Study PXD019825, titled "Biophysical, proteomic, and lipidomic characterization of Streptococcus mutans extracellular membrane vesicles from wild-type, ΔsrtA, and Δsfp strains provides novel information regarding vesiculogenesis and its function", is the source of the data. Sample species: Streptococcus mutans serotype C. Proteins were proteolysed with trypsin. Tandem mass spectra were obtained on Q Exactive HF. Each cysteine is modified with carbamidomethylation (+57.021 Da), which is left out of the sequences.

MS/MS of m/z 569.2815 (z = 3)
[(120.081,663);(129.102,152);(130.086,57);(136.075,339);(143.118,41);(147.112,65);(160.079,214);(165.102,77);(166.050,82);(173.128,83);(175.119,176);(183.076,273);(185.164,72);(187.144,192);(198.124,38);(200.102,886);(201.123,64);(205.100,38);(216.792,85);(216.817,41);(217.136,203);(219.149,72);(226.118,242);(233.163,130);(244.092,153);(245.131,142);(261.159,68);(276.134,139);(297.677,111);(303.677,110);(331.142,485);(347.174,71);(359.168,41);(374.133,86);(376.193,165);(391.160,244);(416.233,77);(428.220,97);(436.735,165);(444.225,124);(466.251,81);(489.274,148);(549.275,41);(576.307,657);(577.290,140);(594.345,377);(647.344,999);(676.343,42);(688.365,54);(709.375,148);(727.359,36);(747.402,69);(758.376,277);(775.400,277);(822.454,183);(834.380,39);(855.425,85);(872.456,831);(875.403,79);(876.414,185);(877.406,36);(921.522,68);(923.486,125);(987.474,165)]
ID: AQMIFQDPQASLNSR 99%
Modifications: none
Formula: C72H116N22O24S
Mass error: -1.6 ppm
Explained intensity: 70%
Backbone bonds with an ion: 11 of 14
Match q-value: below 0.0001
Protein: Oligopeptide transport ATP-binding protein OppF (oppF, P72479)
Identified fragments:
[(120.081,663) immonium F;(129.102,152) ?;(130.086,57) ?;(136.075,339) ?;(143.118,41) ?;(147.112,65) ?;(160.079,214) ?;(165.102,77) ?;(166.050,82) ?;(173.128,83) int SL-CO;(175.119,176) y1;(183.076,273) b2-NH3;(185.164,72) ?;(187.144,192) ?;(198.124,38) int PQ-CO;(200.102,886) b2;(201.123,64) int SL;(205.100,38) ?;(216.792,85) ?;(216.817,41) ?;(217.136,203) int MI-CO;(219.149,72) ?;(226.118,242) int PQ;(233.163,130) int IF-CO;(244.092,153) int QD;(245.131,142) int MI;(261.159,68) int IF;(276.134,139) int FQ;(297.677,111) ?;(303.677,110) ?;(331.142,485) b3;(347.174,71) ?;(359.168,41) y3-NH3;(374.133,86) ?;(376.193,165) y3;(391.160,244) int FQD;(416.233,77) a4;(428.220,97) y8-NH3++;(436.735,165) y8++;(444.225,124) b4;(466.251,81) ?;(489.274,148) y4;(549.275,41) ?;(576.307,657) y5;(577.290,140) ?;(594.345,377) ?;(647.344,999) y6;(676.343,42) ?;(688.365,54) ?;(709.375,148) ?;(727.359,36) ?;(747.402,69) ?;(758.376,277) y7-NH3;(775.400,277) y7;(822.454,183) ?;(834.380,39) b7;(855.425,85) y8-NH3;(872.456,831) y8;(875.403,79) ?;(876.414,185) ?;(877.406,36) ?;(921.522,68) ?;(923.486,125) ?;(987.474,165) y9]